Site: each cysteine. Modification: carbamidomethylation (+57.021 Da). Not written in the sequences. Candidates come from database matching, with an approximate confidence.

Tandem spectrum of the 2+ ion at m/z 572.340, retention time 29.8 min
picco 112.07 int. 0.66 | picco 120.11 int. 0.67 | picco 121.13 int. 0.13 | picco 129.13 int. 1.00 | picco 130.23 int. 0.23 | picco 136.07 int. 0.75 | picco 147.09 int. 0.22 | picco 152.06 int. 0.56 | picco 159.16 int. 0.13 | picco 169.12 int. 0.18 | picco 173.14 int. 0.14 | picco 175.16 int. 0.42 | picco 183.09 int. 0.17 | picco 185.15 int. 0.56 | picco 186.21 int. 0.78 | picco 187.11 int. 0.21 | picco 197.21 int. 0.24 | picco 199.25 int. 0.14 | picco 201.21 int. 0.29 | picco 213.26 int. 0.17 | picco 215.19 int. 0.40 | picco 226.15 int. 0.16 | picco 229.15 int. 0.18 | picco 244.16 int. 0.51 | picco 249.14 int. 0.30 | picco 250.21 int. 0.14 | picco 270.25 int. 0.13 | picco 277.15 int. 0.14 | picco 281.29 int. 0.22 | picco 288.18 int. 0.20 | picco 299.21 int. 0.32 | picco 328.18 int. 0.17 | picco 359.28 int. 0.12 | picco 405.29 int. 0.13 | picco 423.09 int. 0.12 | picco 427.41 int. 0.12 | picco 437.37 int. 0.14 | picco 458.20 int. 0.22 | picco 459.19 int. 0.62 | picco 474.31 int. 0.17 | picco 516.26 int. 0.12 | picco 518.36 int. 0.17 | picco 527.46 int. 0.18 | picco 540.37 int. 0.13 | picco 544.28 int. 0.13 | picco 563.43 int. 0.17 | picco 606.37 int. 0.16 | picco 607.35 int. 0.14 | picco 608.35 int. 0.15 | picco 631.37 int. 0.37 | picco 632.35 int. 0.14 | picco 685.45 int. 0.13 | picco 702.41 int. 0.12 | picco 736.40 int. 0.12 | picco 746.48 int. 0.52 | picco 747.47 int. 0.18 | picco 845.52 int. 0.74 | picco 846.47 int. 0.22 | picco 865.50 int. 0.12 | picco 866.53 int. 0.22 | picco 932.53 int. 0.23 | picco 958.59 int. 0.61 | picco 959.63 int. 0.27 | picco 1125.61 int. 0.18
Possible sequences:
1. GKIVDLLTER (confidence 0.99)
PTMs: none
Elemental formula: C50H90N14O16
Matched intensity: 32%
Source protein: Adenylosuccinate synthetase (purA, P0A7D6)
Taxon: Escherichia coli
Neutral mass: 1142.665 Da
Assignments:
186.21 b2
845.52 y7
958.59 y8
746.48 y6
175.16 y1
631.37 y5
299.21 b3
959.63 y8 isotope
281.29 b3-H2O
846.47 y7 isotope
169.12 b2-NH3
747.47 y6 isotope
563.43 parent-H2O^2+
518.36 y4
608.35 b6-H2O
632.35 y5 isotope
405.29 y3

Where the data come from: The sample was prepared from Escherichia coli. Experimental condition: material: cell pellet; medium: Mueller-Hinton II broth; time: overnight culture. The digesting enzyme was trypsin. The mass spectrometer used was Orbitrap Fusion Lumos, with HCD as the fragmentation method. The fragment scans are low resolution (about ±0.5 m/z).